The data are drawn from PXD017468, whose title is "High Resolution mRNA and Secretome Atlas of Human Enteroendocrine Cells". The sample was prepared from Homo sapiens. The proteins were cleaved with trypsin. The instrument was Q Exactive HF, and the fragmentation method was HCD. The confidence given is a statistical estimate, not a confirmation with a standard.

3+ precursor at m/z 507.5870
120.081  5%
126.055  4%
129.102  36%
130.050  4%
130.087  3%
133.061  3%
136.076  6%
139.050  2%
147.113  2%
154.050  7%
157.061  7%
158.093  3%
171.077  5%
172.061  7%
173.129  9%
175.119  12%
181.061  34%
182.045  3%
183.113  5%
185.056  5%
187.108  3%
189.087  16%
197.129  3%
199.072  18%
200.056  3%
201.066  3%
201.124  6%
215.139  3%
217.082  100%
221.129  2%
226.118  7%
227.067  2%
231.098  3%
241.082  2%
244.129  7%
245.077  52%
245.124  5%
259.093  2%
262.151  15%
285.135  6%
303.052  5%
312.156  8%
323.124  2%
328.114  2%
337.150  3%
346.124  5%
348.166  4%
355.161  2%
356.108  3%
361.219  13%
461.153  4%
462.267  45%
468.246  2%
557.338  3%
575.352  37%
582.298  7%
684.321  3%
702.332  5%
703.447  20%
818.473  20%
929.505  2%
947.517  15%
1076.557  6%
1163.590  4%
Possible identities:
#1 DELSEEDKLTVSR (99%)
Modifications: none
Elemental formula: C62H105N17O27
Calculated mass: 1519.7366 Da
Explained intensity: 65%
Backbone bonds with an ion: 11 of 12
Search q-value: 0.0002
Protein's organism: Homo sapiens
Neutral mass: 1519.739 Da
Order taken from the database: D1-E2
Marked peaks:
158.093	y1-NH3
173.129	internal-LS-CO
175.119	y1
183.113	internal-LS-H2O
187.108	internal-VS
197.129	internal-LT-H2O
201.124	internal-LS
215.139	internal-LT
217.082	a2
227.067	b2-H2O
231.098	internal-EE-CO
241.082	internal-EE-H2O
244.129	internal-DK
245.077	b2
245.124	y2-NH3
259.093	internal-EE
262.151	y2
328.114	internal-SEE-H2O
346.124	internal-SEE
361.219	y3
461.153	internal-SEED
462.267	y4
557.338	y5-H2O
575.352	y5
582.298	y10++
703.447	y6
818.473	y7
929.505	y8-H2O
947.517	y8
1076.557	y9
1163.590	y10